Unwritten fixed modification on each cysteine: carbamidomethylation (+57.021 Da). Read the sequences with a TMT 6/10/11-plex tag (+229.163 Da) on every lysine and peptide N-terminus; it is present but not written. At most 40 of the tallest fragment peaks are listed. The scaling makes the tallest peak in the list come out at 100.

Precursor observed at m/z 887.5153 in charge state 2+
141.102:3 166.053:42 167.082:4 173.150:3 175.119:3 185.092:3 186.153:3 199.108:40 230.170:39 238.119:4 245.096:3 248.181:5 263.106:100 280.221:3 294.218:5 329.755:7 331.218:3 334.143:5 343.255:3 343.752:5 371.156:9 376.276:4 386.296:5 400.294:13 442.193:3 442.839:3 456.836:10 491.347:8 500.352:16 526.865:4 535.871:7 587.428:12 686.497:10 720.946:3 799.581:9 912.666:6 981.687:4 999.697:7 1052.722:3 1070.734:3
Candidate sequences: {"KVIISAPSADAPM[Oxidation]": "98%"}
Modifications: oxidation on M13 | Monoisotopic mass: 1773.0112 Da | Precursor mass error: +2.7 ppm | Share of listed intensity explained: 75% | Bonds covered: 9 of 12 | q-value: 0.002 | Measured neutral mass: 1773.016 Da | Peptide ends: one end was not made by the enzyme | Residues whose order the peaks leave open: P7-D10
Ion assignments: [(263.106, "y2"), (166.053, "y1"), (199.108, "y2-CH4SO"), (230.170, "whole tag"), (587.428, "b1"), (686.497, "b2"), (371.156, "PSAD internal"), (799.581, "b3"), (999.697, "b5"), (535.871, "b6 2+"), (912.666, "b4"), (334.143, "y3"), (167.082, "PS-H2O internal"), (981.687, "b5-H2O"), (526.865, "b6-H2O 2+"), (185.092, "PS internal"), (245.096, "y2-H2O"), (1070.734, "b6"), (1052.722, "b6-H2O"), (720.946, "b10 2+"), (442.193, "PSADA internal")]

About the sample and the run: The sample was sourced from Emiliania huxleyi. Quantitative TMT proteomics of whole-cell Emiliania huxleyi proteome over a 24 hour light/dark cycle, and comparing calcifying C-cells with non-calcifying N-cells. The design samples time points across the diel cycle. Proteolysis was carried out with trypsin. For these measurements the instrument was Q Exactive HF and fragmentation was done by HCD.